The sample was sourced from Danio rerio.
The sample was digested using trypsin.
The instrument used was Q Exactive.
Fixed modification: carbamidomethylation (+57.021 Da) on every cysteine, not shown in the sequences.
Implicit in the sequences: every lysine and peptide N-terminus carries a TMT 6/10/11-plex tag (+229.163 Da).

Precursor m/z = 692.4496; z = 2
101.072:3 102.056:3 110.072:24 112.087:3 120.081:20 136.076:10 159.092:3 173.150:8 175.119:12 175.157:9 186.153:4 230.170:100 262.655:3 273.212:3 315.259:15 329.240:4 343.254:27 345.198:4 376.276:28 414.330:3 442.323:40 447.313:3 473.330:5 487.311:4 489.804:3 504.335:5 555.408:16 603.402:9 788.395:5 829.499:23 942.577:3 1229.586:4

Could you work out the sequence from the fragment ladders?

For the precursor at m/z 692.4496 in charge state 2+, the neutral mass is 1382.885 Da.

The y series is read from the C-terminus and starts from water plus a proton (19.018):
y1 376.276: +357.258 = K(+229.16)
y2 504.335: +128.059 = Q
y3 603.402: +99.067 = V
y5 829.499: +226.097 = a gap that could be E + P
y6 942.577: +113.078 = L/I
Difference between MH+ and the last y ion: 441.31 = a gap that could be L/I + V, after taking off the terminal +229.16

From the N-terminus, the b series, with one proton (1.007) as its origin:
b1 343.254: +342.247 = L/I with the terminal +229.16
b2 442.323: +99.069 = V
b3 555.408: +113.085 = L/I

That gives LVL{226.097}VQK; these steps do not settle the rest. L is written for L/I.

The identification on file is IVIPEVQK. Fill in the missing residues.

PE accounts for the 226.097 gap (calc. 226.095).
Peptide mass: 1382.890 Da (calculated).

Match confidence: very strong, 99%
Ions assigned:
101.072	imm. Q
102.056	imm. E
230.170	intact tag
315.259	a1
343.254	b1
376.276	y1
414.330	a2
442.323	b2
487.311	y2-NH3
504.335	y2
555.408	b3
603.402	y3
829.499	y5
942.577	y6